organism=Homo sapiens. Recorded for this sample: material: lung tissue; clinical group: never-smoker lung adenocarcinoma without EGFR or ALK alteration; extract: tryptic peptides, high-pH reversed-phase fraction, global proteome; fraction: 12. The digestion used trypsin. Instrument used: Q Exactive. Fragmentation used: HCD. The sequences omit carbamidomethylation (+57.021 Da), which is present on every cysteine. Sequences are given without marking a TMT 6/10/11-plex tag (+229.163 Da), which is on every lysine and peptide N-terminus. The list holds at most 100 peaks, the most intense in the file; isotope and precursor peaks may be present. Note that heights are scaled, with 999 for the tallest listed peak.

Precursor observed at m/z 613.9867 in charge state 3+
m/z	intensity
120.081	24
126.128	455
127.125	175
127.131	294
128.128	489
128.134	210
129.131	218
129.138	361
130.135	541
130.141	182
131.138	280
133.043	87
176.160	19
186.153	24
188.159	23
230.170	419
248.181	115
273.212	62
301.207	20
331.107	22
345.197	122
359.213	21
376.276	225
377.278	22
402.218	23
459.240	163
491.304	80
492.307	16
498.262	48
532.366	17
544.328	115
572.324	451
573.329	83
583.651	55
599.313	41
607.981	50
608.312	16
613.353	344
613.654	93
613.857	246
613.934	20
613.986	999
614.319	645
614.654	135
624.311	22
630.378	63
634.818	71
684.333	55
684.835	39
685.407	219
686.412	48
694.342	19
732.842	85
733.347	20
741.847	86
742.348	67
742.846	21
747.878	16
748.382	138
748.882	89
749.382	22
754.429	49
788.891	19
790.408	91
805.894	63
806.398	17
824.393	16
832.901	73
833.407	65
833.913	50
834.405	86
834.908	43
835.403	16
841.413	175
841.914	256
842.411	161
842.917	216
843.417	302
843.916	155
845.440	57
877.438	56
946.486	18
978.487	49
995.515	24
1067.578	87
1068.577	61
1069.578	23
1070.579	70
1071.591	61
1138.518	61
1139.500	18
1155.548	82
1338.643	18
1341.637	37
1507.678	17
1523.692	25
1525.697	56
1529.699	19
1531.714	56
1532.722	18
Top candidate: DGGLICTSCRDK
Confidence in the match: 0.99
Calculated mass: 1838.9384 Da
Mass error: -0.1 ppm
Cleavages seen: 9 of 11
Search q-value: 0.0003
Source protein: Coronin-1A (CORO1A, P31146)
Precursor neutral mass: 1838.938 Da
Order taken from the database: S8-R10
Interpreted peaks: 613.986 parent+++; 614.319 parent+++ iso1; 130.135 tag reporter; 128.128 tag reporter; 126.128 tag reporter; 572.324 b4; 230.170 intact tag; 129.138 tag reporter; 127.131 tag reporter; 131.138 tag reporter; 376.276 y1; 685.407 b5; 129.131 tag reporter; 128.134 tag reporter; 130.141 tag reporter; 127.125 tag reporter; 459.240 b3; 748.382 y11++; 614.654 parent+++ iso2; 345.197 b1; 544.328 a4; 790.408 y4-NH3; 748.882 y11++ iso1; 133.043 Imm-C(cam); 732.842 b11++; 573.329 b4 iso1; 1155.548 y7; 491.304 y2; 634.818 y8++; 630.378 y3-NH3; 1138.518 y7-NH3; 845.440 b6; 877.438 y5-NH3; 607.981 parent-H2O+++; 978.487 y6-NH3; 686.412 b5 iso1; 498.262 y6++; 995.515 y6; 402.218 b2; 749.382 y11++ iso2; 377.278 y1 iso1; 733.347 b11++ iso1; 946.486 b7; 492.307 y2 iso1; 608.312 parent-H2O+++ iso1